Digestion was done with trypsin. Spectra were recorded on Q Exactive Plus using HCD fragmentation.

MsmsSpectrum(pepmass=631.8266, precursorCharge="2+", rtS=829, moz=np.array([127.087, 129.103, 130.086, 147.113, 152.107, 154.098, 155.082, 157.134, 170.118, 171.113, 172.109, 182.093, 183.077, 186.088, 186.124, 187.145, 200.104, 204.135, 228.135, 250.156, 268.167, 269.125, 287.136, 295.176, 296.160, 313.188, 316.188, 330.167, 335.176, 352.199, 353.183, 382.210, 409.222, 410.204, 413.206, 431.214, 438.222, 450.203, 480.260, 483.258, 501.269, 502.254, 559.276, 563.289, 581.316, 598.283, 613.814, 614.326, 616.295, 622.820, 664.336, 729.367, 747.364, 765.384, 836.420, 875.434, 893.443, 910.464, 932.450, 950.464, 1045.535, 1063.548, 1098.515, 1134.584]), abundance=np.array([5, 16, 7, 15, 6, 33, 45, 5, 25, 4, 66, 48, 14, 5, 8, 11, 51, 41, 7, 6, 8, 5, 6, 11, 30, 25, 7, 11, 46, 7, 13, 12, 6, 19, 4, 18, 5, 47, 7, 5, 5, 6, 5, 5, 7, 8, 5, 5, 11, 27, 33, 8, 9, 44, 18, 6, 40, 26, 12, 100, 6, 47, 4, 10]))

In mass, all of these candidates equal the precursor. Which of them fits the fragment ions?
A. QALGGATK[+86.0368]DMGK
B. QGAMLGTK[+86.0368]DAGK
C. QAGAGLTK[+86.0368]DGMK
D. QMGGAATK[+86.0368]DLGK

Answer: A

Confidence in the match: high
Marked peaks: 129.103 (y1-H2O) | 130.086 (y1-NH3) | 147.113 (y1) | 171.113 (internal LG) | 172.109 (a2) | 182.093 (b2-H2O) | 183.077 (b2-NH3) | 186.088 (internal GGA) | 186.124 (y2-H2O) | 200.104 (b2) | 204.135 (y2) | 228.135 (internal LGG) | 287.136 (internal GGAT) | 295.176 (b3-H2O) | 296.160 (b3-NH3) | 313.188 (b3) | 316.188 (internal TK[+86.0368]) | 330.167 (internal K[+86.0368]D) | 335.176 (y3) | 352.199 (b4-H2O) | 353.183 (b4-NH3) | 409.222 (b5-H2O) | 410.204 (b5-NH3) | 413.206 (internal TK[+86.0368]D-H2O) | 431.214 (internal TK[+86.0368]D) | 438.222 (y8-H2O^2) | 450.203 (y4) | 480.260 (b6-H2O) | 502.254 (internal ATK[+86.0368]D) | 622.820 (parent-H2O^2) | 664.336 (y5) | 765.384 (y6) | 836.420 (y7) | 875.434 (y8-H2O) | 893.443 (y8) | 910.464 (b9-H2O) | 932.450 (y9-H2O) | 950.464 (y9) | 1045.535 (y10-H2O) | 1063.548 (y10) | 1134.584 (y11)